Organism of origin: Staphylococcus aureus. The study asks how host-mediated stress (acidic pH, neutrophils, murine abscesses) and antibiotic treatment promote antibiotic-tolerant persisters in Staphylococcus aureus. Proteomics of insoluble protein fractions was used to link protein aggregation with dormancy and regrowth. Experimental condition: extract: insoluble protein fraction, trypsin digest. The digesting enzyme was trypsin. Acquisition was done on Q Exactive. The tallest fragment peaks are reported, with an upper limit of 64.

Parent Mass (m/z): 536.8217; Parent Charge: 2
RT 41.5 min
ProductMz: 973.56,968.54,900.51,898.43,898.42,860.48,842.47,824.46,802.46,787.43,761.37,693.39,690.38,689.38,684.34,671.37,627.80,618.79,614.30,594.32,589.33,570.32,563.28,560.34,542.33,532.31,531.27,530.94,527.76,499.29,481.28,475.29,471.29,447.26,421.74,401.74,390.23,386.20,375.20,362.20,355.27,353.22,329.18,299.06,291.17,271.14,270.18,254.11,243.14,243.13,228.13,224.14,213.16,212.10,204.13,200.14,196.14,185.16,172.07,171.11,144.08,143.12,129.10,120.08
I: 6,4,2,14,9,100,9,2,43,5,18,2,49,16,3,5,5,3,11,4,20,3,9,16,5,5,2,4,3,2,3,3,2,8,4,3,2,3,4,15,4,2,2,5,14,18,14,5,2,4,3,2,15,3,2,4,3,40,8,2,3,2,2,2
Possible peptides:
- VIGLTGGIASGK (almost certain)
Modifications: none
Elemental formula: C47H85N13O15
Calculated mass: 1071.6288 Da
Precursor error: +0.0 ppm
Matched intensity: 52%
Bonds covered: 10 of 11
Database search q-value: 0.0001
From protein: Dephospho-CoA kinase (coaE, P63830)
Position in protein: 4-15
Residues whose order the peaks leave open: G11-K12
Peak identities: 129.10 y1-H2O, 143.12 IG-CO internal, 171.11 IG internal, 185.16 a2, 204.13 y2, 213.16 b2, 228.13 GGI internal, 270.18 b3, 291.17 y3, 329.18 GLTG internal, 362.20 y4, 421.74 y10-H2O++, 475.29 y5, 532.31 y6, 589.33 y7, 690.38 y8, 842.47 y10-H2O, 860.48 y10, 973.56 y11
Likely interfering peptide: NGVIELGVGSK, 2+, precursor 536.80. Ions: 172.07 b2, 271.14 b3, 390.23 y4, 447.26 y5, 560.34 y6, 689.38 y7, 802.46 y8